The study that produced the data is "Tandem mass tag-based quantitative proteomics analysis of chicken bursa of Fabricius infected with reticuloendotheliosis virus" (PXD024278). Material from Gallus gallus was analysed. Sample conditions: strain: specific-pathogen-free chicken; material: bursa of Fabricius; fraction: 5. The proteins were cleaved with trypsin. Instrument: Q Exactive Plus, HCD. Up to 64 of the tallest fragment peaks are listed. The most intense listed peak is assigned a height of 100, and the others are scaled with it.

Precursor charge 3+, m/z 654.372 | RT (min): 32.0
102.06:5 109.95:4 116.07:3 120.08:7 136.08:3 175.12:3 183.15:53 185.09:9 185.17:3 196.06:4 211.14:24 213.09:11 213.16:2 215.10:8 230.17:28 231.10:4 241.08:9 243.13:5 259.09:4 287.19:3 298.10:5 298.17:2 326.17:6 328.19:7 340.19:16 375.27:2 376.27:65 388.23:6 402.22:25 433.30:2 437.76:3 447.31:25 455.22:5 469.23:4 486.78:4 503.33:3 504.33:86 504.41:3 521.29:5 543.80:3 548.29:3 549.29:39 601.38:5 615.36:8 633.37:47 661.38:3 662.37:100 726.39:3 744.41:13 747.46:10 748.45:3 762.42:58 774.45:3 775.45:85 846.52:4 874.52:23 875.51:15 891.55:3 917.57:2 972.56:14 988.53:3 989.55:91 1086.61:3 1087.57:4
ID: [TMT6plex]-GDFLLVDPIEEGAK[TMT6plex]
P(correct): 0.99
Matched intensity: 92% | Bonds covered: 13 of 13 | Protein match: Probable RNA-binding protein EIF1AD (eif1ad, Q6K1L7) | Position in protein: 66-79 | Taxon: Gallus gallus | Neutral mass: 1960.094 Da | Order not fixed by the main ion series: none
Interpreted peaks:
- imm. E, 102.06
- imm. F, 120.08
- internal PI-CO, 183.15
- internal DP-CO, 185.09
- internal LV-CO, 185.17
- internal PI, 211.14
- internal DP, 213.09
- internal LV, 213.16
- internal VD, 215.10
- tag ion, 230.17
- internal EE-CO, 231.10
- internal EE-H2O, 241.08
- internal IE, 243.13
- internal EE, 259.09
- b1, 287.19
- internal DPI, 326.17
- internal LVD, 328.19
- internal PIE, 340.19
- y1, 376.27
- b2, 402.22
- y2, 447.31
- internal DPIE, 455.22
- internal PIEE, 469.23
- y7^2, 486.78
- y3, 504.33
- a3, 521.29
- b3, 549.29
- y4-H2O, 615.36
- y4, 633.37
- b4, 662.37
- y5-H2O, 744.41
- a5, 747.46
- y5, 762.42
- b5, 775.45
- b6, 874.52
- y6, 875.51
- y7, 972.56
- b7, 989.55
- b8, 1086.61
- y8, 1087.57